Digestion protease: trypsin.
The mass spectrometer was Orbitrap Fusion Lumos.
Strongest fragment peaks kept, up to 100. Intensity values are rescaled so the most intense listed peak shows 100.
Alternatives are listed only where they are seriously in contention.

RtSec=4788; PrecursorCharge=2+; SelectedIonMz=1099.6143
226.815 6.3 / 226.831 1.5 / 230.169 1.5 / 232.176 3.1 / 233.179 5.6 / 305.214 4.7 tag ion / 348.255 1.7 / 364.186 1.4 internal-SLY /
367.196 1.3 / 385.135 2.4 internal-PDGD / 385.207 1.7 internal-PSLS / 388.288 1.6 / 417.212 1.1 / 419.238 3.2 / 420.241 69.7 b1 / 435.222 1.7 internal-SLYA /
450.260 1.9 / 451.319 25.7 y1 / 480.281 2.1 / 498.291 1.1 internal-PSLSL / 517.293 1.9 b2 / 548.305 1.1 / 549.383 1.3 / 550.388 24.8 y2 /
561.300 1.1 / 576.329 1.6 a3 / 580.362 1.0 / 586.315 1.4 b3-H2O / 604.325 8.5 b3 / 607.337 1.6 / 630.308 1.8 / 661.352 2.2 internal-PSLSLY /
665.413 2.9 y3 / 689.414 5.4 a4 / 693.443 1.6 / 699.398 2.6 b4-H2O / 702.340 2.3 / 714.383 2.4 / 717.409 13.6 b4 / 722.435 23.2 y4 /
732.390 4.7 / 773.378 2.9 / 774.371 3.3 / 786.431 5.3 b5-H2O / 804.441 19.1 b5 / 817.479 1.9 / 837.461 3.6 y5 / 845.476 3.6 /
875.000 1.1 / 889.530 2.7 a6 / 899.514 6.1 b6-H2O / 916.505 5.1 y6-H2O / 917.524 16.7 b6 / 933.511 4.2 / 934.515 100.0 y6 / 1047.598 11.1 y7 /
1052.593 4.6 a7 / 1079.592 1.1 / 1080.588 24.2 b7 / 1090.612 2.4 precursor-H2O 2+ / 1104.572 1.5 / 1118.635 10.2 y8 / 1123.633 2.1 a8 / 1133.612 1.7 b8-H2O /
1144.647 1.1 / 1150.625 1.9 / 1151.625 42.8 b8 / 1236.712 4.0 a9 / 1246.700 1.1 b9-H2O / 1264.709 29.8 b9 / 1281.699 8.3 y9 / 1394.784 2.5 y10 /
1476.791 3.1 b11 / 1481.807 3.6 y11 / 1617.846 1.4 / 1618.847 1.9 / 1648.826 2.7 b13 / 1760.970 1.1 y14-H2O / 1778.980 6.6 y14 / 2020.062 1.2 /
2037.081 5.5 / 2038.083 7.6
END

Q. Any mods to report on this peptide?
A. Yes: a TMTpro tag on the N-terminus and a TMTpro tag on K15.

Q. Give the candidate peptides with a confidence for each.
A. (tmtpro)-DPSLSLYAIPDGDVK(tmtpro) (0.99)

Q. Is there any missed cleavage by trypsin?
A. None.

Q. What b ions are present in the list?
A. b1, b2, b3, b4, b5, b6, b7, b8, b9, b11 and b13.

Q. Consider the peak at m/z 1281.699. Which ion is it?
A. Assignment for m/z 1281.699: y9, i.e. the last 9 residues (YAIPDGDVK), charge 1+.